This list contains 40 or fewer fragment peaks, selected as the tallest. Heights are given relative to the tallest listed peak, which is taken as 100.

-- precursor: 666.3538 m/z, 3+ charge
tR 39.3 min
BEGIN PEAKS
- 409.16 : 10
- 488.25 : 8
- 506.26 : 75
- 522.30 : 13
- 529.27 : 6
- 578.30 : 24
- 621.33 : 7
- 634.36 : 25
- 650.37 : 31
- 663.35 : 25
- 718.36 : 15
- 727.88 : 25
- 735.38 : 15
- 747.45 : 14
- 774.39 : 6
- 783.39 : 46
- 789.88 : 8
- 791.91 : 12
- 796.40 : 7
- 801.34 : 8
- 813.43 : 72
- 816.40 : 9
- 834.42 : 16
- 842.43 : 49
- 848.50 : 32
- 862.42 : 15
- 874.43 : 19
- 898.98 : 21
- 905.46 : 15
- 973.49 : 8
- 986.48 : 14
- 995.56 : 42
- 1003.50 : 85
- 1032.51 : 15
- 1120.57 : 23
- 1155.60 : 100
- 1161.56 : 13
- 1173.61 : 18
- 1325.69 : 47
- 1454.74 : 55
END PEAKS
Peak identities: internal-C[Carbamidomethyl]FT 409.16, y4-H2O 488.25, y4 506.26, y9^2 578.30, y5 634.36, y11^2 663.35, y12^2 727.88, y6 747.45, y13-NH3^2 783.39, y13^2 791.91, y14^2 842.43, y7 848.50, y15^2 898.98, y8 995.56, y9 1155.60, y11 1325.69, y12 1454.74
Interpretation: SLLTQEGIC[Carbamidomethyl]FTLKPDFK (very high, 99%)
PTMs: carbamidomethylation on C9
Molecular formula: C91H145N21O27S
Theoretical neutral mass: 1996.0339 Da
Bond coverage: 11 of 16
Neutral mass: 1996.040 Da
Residues whose order the peaks leave open: S1-L2, G7-I8, P14-K17

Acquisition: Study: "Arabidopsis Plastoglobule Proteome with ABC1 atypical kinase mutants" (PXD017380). Organism(s): Arabidopsis thaliana. Sample details: strain: Col-0; time: 2.5 weeks growth; medium: soil, 16 hour photoperiod. The peptides result from digestion with trypsin. Spectrometer: Q Exactive.